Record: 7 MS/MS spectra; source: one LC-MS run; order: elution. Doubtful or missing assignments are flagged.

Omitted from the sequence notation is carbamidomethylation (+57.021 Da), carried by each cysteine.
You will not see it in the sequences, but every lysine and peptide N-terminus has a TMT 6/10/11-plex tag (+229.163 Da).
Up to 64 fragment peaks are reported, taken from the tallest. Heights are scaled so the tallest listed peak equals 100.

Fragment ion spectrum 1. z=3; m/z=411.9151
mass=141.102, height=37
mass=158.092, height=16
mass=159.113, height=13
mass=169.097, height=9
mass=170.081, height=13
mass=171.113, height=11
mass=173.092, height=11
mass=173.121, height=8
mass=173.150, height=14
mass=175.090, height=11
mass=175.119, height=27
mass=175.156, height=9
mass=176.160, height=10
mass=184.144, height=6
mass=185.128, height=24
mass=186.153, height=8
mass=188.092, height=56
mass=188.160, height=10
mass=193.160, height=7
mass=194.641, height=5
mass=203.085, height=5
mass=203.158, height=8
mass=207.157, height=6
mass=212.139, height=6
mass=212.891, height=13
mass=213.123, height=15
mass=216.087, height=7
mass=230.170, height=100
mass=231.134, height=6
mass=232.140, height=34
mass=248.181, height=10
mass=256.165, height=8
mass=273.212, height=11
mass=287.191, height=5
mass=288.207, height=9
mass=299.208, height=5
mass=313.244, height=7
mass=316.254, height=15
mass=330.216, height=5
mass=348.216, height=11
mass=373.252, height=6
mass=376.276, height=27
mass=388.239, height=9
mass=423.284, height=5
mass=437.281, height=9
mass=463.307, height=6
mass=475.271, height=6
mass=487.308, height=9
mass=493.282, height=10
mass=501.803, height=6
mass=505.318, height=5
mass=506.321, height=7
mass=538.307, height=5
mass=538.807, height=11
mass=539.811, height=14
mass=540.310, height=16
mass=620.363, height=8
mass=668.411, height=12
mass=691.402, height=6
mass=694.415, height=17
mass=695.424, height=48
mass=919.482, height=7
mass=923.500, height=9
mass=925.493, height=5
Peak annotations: y1+ 175.119 | y2+ 232.140 | b1+ 287.191 | b3++ 373.252 | b4++ 437.281 | b5++ 501.803 | y1-NH3+ 158.092 | tag ion 230.170
Ranking:
1. GKTQEGR (confidence 0.90)
Mods: only the fixed ones
Calculated mass: 1232.7243 Da
Organism: Mus musculus
Measured neutral mass: 1232.723 Da
Order not shown by the fragments: K2-T3

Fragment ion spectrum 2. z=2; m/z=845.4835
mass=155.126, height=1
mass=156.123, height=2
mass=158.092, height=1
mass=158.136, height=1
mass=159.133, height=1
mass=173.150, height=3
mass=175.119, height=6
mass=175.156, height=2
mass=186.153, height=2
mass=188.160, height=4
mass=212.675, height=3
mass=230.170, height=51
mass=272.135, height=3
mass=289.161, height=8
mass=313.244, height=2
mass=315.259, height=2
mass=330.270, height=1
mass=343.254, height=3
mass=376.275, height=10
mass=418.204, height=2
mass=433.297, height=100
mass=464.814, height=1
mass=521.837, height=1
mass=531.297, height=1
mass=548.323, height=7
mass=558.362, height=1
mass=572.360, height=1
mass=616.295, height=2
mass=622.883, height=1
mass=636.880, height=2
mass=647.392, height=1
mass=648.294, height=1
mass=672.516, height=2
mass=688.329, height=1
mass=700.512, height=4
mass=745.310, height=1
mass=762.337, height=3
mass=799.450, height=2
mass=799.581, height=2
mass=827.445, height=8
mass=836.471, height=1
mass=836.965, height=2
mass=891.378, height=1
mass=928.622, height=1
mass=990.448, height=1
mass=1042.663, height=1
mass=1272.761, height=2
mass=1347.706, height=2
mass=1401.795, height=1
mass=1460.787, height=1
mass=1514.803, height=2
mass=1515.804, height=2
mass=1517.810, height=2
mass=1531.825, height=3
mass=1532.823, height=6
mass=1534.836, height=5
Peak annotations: y1+ 175.119 | y2+ 289.161 | y3+ 418.204 | y5+ 648.294 | y6+ 762.337 | y7+ 891.378 | y8+ 990.448 | y9+ 1347.706 | b1+ 343.254 | b2+ 700.512 | b3+ 799.581 | b4+ 928.622 | b5+ 1042.663 | b5++ 521.837 | b6++ 572.360 | b7+ 1272.761 | b7++ 636.880 | b8+ 1401.795 | y1-NH3+ 158.092 | y2-NH3+ 272.135 | y6-NH3+ 745.310 | a1+ 315.259 | a2+ 672.516 | precursor-H2O++ 836.471 | precursor-NH3++ 836.965 | tag ion 230.170
Ranking:
1. IKVENTEENR (confidence 0.99)
Mods: only the fixed ones
Calculated mass: 1688.9463 Da
Organism: Mus musculus
Measured neutral mass: 1688.952 Da
Order not shown by the fragments: none

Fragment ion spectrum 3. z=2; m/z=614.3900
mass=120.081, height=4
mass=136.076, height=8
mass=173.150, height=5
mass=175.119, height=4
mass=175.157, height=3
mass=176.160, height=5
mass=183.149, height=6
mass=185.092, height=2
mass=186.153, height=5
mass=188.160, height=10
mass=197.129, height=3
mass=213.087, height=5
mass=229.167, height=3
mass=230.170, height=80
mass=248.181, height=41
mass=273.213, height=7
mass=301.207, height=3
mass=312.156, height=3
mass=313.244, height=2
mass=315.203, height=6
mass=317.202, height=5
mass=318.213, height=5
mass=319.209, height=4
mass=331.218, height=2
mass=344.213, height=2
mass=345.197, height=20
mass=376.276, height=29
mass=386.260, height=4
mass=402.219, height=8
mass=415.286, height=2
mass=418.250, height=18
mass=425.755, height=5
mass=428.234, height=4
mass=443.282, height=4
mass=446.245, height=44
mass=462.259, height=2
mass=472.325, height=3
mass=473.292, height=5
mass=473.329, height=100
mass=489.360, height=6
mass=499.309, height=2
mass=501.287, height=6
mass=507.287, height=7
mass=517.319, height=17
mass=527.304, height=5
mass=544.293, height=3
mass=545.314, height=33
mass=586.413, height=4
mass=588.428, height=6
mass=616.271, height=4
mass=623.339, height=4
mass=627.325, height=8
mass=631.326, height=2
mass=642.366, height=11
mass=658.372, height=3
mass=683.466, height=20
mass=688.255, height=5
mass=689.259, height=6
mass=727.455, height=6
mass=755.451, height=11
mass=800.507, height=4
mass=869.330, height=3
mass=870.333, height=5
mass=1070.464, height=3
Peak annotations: y1+ 376.276 | y2+ 473.329 | y3+ 586.413 | y4+ 683.466 | b1+ 345.197 | b2+ 446.245 | b3+ 545.314 | b4+ 642.366 | b5+ 755.451 | b2-H2O+ 428.234 | b3-H2O+ 527.304 | a1+ 317.202 | a2+ 418.250 | a3+ 517.319 | a5+ 727.455 | int. VP 197.129 | tag ion 230.170
Ranking:
1. DTVPIPK (confidence 0.99)
Mods: only the fixed ones
Calculated mass: 1226.7640 Da
Organism: Mus musculus
Measured neutral mass: 1226.765 Da
Order not shown by the fragments: none

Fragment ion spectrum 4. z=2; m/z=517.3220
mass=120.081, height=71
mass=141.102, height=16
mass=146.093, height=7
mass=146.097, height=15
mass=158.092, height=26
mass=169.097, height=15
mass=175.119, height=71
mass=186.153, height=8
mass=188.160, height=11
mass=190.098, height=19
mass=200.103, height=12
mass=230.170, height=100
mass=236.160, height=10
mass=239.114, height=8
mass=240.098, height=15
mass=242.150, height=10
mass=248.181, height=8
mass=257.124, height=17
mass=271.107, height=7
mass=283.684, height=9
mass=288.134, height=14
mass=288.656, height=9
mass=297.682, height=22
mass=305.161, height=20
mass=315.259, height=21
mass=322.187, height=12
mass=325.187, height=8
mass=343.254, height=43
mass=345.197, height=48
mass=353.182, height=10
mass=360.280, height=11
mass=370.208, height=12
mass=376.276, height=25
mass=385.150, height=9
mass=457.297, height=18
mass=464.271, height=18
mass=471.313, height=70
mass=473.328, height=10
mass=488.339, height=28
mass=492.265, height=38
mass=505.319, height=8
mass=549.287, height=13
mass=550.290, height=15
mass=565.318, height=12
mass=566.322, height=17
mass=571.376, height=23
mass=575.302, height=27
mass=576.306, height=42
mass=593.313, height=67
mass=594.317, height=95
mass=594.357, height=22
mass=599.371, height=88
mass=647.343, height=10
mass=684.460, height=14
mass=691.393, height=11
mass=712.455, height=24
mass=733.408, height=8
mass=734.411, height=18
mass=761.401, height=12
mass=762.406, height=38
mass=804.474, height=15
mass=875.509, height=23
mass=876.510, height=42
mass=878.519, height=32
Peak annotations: y1+ 175.119 | y2+ 322.187 | y6+ 691.393 | b1+ 343.254 | b2+ 471.313 | b5+ 712.455 | y1-NH3+ 158.092 | y2-NH3+ 305.161 | a1+ 315.259 | a5+ 684.460 | int. ALG 242.150 | int. QALG 370.208 | immonium F 120.081 | tag ion 230.170
Ranking:
1. LQALGFR (confidence 0.65)
2. LLQAGFR (confidence 0.15)
Measured neutral mass: 1032.629 Da

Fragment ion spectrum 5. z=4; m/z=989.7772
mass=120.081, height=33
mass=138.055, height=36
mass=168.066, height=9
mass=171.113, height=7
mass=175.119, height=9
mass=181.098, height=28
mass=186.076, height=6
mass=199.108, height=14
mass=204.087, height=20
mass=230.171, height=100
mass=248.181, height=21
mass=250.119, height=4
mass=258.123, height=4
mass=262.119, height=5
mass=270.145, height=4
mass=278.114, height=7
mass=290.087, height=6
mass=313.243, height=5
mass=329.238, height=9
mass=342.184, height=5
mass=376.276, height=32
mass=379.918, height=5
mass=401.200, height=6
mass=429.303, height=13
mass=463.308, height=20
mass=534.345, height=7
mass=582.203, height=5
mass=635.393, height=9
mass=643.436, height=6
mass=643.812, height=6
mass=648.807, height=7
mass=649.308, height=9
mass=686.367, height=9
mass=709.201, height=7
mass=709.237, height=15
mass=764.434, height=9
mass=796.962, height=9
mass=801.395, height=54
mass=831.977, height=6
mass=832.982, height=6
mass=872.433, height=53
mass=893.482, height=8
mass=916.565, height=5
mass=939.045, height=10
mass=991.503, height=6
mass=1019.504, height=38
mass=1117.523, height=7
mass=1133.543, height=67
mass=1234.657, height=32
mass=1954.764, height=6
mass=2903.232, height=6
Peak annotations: y1+ 376.276 | y2+ 463.308 | y3+ 534.345 | y4+ 635.393 | y5+ 764.434 | y6+ 893.482 | y9+ 1234.657 | y11++ 831.977 | y13++ 939.045 | b1+ 329.238 | b4+ 686.367 | b5+ 801.395 | b6+ 872.433 | b7+ 1019.504 | b8+ 1133.543 | a7+ 991.503 | int. PT-CO 171.113 | int. PT-H2O 181.098 | int. PT 199.108 | int. FN 262.119 | int. PML 342.184 | int. AK 429.303 | int. TIAK 643.436 | immonium F 120.081 | tag ion 230.171
Ranking:
1. VNNEDAFNPTISSSTSSVTIAKPMLEETASK (confidence 0.99)
Mods: only the fixed ones
Calculated mass: 3955.0705 Da
Organism: Mus musculus
Measured neutral mass: 3955.080 Da
Order not shown by the fragments: N2-E4, P9-V18, T19-I20, A21-K22, P23-L25

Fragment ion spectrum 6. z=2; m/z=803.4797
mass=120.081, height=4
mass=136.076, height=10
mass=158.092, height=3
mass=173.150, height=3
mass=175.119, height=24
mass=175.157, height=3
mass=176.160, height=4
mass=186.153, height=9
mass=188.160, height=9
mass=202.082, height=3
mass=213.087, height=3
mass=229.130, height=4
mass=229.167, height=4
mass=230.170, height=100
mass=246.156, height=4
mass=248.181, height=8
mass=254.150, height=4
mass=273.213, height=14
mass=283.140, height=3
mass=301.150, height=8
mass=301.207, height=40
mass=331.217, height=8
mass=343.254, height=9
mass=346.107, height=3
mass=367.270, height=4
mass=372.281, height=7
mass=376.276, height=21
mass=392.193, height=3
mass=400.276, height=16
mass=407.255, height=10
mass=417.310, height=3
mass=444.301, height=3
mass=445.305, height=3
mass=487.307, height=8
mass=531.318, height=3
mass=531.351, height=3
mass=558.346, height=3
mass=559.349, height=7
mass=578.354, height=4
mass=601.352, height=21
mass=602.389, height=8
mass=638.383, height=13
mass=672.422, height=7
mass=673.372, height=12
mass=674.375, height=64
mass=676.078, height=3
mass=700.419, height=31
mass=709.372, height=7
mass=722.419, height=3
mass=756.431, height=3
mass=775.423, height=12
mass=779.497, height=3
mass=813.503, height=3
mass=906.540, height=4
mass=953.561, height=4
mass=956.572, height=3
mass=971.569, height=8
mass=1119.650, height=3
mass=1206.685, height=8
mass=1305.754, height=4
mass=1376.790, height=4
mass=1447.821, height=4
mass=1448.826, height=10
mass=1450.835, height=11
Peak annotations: y1+ 175.119 | y2+ 246.156 | y6+ 722.419 | y8+ 906.540 | y10+ 1119.650 | y11+ 1206.685 | y12+ 1305.754 | b1+ 301.207 | b2+ 400.276 | b3+ 487.307 | b4+ 601.352 | b5+ 700.419 | b6+ 813.503 | b8+ 971.569 | y1-NH3+ 158.092 | y2-NH3+ 229.130 | y3-NH3+ 392.193 | b8-H2O+ 953.561 | a1+ 273.213 | a2+ 372.281 | a5+ 672.422 | int. VSN-H2O 283.140 | int. VSN 301.150 | immonium Y 136.076 | tag ion 230.170
Ranking:
1. AVSNVIASLIYAR (confidence 0.99)
Mods: only the fixed ones
Calculated mass: 1604.9453 Da
Organism: Mus musculus
Measured neutral mass: 1604.945 Da
Order not shown by the fragments: L9-Y11

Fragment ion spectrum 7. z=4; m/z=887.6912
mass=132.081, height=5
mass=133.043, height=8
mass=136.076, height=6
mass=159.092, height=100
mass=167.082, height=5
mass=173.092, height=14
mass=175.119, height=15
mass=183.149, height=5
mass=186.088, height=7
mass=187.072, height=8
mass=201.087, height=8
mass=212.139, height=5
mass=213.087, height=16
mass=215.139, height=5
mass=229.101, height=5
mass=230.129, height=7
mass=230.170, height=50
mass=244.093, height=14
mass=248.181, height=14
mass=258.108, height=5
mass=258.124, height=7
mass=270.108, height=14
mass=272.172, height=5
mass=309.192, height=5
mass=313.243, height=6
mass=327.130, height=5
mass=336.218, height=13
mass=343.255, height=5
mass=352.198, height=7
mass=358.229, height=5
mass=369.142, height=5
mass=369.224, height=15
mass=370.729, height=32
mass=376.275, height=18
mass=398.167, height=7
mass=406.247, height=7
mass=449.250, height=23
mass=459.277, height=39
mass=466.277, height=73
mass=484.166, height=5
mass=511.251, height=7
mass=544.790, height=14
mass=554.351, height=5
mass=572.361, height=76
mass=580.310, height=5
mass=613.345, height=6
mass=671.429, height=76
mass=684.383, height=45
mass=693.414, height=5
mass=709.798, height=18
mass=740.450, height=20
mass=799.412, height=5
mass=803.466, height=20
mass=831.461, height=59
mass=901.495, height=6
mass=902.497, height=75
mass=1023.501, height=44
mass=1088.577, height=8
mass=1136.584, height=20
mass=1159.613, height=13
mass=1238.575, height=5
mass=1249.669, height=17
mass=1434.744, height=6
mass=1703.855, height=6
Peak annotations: y1+ 175.119 | y2+ 272.172 | y3+ 369.224 | y4+ 466.277 | y5+ 613.345 | y6+ 684.383 | y7+ 799.412 | y9+ 1023.501 | y10+ 1136.584 | y11+ 1249.669 | y13+ 1434.744 | y16+ 1703.855 | b2+ 358.229 | b3+ 459.277 | b4+ 572.361 | b5+ 671.429 | b6+ 831.461 | b7+ 902.497 | b8+ 1088.577 | b9+ 1159.613 | y3-NH3+ 352.198 | y4-NH3+ 449.250 | b4-H2O+ 554.351 | a6+ 803.466 | int. AT 173.092 | int. GQ 186.088 | int. EG 187.072 | int. AE 201.087 | int. PD 213.087 | int. TL 215.139 | int. AW-CO 230.129 | int. GAD 244.093 | int. EGA 258.108 | int. AW 258.124 | int. GPD 270.108 | int. GPDG 327.130 | int. PDGQ 398.167 | int. PDGQL 511.251 | immonium C(cam) 133.043 | immonium W 159.092 | tag ion 230.170
Ranking:
1. GATLVCAWAEEGADALGPDGQLLHSDAFPPPR (confidence 0.99)
Mods: only the fixed ones
Calculated mass: 3546.7405 Da
Organism: Mus musculus
Measured neutral mass: 3546.736 Da
Order not shown by the fragments: G1-A2, E10-L16, G17-D19, G20-Q21, H24-S25

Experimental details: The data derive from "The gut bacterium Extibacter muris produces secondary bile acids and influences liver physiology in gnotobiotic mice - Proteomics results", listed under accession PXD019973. Species of origin: Mus musculus. Mice were colonized from birth with the minimal microbiota Oligo-MM with or without Extibacter muris and fed a low-fat or high-fat diet for eight weeks. Liver proteomes were measured by TMT-labelled untargeted proteomics to assess the effect of E. muris colonization. Recorded for this sample: material: liver. Proteolysis was carried out with trypsin. Which instrument? Q Exactive HF.